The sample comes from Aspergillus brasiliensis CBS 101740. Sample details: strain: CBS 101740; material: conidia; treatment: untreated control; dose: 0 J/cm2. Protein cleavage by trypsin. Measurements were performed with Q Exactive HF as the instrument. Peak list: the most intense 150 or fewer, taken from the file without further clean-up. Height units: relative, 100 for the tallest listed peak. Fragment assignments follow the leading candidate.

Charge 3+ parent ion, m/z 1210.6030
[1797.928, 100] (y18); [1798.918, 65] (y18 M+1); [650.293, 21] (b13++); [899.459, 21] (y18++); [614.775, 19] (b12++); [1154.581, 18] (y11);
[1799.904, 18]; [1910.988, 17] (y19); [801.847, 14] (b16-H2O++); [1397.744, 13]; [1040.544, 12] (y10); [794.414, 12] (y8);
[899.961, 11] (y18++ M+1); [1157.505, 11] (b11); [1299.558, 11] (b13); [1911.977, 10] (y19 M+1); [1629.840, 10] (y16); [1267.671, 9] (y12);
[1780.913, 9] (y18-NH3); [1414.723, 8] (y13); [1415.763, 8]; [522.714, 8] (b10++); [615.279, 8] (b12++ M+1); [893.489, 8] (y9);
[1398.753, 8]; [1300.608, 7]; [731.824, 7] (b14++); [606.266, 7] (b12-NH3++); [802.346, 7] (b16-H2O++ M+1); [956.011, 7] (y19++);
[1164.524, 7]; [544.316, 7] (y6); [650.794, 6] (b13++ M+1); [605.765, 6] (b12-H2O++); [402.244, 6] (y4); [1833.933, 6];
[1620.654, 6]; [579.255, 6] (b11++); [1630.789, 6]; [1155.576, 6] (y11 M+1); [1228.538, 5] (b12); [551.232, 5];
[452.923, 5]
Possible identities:
1) EHAM[Oxidation]AAVM[Oxidation]NGLAAYGTVIPAGGTFLNFVSYAAGAVR | 90%
Precursor mass error: +1.8 ppm | Backbone bonds with an ion: 16 of 35 | From protein: Transketolase (ASPBRDRAFT_194499, A0A1L9UPI5)